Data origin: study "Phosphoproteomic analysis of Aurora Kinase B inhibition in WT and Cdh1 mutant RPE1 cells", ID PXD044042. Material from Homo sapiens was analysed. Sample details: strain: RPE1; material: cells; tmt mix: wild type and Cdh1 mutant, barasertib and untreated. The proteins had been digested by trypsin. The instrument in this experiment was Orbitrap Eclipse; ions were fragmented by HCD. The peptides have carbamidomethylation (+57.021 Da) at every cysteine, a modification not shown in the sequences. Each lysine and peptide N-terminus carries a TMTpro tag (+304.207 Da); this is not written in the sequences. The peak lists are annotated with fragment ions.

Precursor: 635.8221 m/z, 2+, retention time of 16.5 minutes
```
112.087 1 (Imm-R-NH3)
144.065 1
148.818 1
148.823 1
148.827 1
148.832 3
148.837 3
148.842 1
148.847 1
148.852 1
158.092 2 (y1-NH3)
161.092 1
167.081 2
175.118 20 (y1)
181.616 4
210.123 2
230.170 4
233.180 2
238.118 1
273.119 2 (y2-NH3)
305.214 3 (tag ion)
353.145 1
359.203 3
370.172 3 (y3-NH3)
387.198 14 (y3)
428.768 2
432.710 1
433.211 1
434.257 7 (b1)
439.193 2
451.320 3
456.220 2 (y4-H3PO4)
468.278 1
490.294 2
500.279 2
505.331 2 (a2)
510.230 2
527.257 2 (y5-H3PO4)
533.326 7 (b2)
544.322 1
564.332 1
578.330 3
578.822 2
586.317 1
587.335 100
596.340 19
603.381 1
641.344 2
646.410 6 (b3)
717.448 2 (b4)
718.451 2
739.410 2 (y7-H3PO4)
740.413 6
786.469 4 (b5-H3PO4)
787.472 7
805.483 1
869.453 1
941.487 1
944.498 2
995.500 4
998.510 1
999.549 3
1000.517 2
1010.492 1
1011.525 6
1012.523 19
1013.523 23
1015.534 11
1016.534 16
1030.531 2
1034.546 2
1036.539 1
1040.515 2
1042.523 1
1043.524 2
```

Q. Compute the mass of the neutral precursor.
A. (m/z − 1.00728) × 2 = 1269.630 Da.

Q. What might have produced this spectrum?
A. EVLAS[Phospho]PDR, probability 0.99

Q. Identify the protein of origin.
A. 182 kDa tankyrase-1-binding protein (TNKS1BP1, Q9C0C2), residues 174 to 181.

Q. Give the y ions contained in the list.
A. y1 and y3.

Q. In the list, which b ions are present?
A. b1, b2, b3 and b4.

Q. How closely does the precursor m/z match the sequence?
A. Using the theoretical m/z of 635.8218, one obtains an error of +0.5 ppm.